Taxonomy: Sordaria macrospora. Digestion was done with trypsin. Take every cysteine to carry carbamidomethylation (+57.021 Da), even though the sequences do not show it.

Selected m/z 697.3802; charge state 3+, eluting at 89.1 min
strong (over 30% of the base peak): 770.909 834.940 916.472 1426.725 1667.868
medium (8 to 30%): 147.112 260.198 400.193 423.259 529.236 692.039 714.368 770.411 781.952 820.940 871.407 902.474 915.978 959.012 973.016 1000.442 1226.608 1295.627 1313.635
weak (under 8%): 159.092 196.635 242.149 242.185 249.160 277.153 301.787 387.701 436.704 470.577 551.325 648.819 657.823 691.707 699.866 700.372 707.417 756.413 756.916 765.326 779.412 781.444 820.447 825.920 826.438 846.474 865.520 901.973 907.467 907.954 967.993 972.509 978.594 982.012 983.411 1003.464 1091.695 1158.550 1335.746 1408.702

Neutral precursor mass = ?
Using (m/z − 1.00728) × 3, the mass is 2089.119 Da.

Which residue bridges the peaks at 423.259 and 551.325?
The interval measures 128.066 and matches glutamine (Q), residue mass 128.059.

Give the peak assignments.
1667.868,b(15)
1426.725,b(13)
147.112,y(1)
400.193,b(4)
915.978,b(16)^2+
770.411,b(14)^2+
1295.627,b(12)-H2O
260.198,y(2)
1313.635,b(12)
529.236,b(5)
1000.442,b(9)
423.259,y(3)
871.407,b(8)
959.012,y(17)-NH3^2+
1226.608,b(11)
1408.702,b(13)-H2O
781.444,y(13)^2+
972.509,b(17)^2+
983.411,b(9)-NH3
242.149,internal-LQ
691.707,parent-NH3^3+
249.160,internal-YL-CO
648.819,b(12)-NH3^2+
551.325,y(4)
242.185,y(2)-H2O
907.467,b(16)-NH3^2+
825.920,b(15)-NH3^2+
277.153,internal-YL

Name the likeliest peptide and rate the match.
1) RGADEARDELLSLLQYLK	near certain

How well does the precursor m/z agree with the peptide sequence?
Taking 697.3795 as the calculated m/z, the error equals +1.0 ppm.